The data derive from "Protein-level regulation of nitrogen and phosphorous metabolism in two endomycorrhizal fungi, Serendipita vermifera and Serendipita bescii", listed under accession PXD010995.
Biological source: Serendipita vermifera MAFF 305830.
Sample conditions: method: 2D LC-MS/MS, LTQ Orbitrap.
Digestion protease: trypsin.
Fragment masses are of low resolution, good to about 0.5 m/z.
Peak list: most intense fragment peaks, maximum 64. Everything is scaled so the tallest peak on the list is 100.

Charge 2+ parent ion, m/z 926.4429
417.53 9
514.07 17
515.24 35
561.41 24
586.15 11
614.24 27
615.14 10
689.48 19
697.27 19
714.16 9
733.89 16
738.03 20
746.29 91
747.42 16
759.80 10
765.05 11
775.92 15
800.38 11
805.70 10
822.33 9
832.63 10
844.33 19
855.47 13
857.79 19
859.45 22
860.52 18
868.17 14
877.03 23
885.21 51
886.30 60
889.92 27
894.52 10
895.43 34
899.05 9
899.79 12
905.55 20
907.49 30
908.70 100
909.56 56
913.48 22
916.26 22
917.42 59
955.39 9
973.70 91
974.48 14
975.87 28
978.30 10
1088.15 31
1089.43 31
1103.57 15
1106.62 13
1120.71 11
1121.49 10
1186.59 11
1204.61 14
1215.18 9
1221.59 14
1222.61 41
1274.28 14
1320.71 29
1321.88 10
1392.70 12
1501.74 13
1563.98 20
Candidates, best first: {"QC(+57.02)QDVTFNIGGATGEVR": 0.99}
Calculated monoisotopic mass: 1850.8581 Da
Precursor error: +7.1 ppm
Matched intensity: 38%
Protein match: Uncharacterized protein (M408DRAFT_326706, A0A0C3BNK9)
Location: 28-44
Organism: Serendipita vermifera
Measured neutral mass: 1850.871 Da
Order taken from the database: Q1-C2, Q3-D4, G11-A12, G14-R17
What each peak is: 561.41 -> y5; 689.48 -> y7; 746.29 -> y8; 859.45 -> y9; 973.70 -> y10; 1120.71 -> y11; 1221.59 -> y12; 1320.71 -> y13; 1563.98 -> y15; 1106.62 -> b9; 1392.70 -> b13; 1103.57 -> y11-NH3; 1204.61 -> y12-NH3; 515.24 -> b4-NH3; 614.24 -> b5-NH3; 1089.43 -> b9-NH3; 917.42 -> prec-H2O 2+; 615.14 -> b5-NH3 isotope; 747.42 -> y8 isotope; 1321.88 -> y13 isotope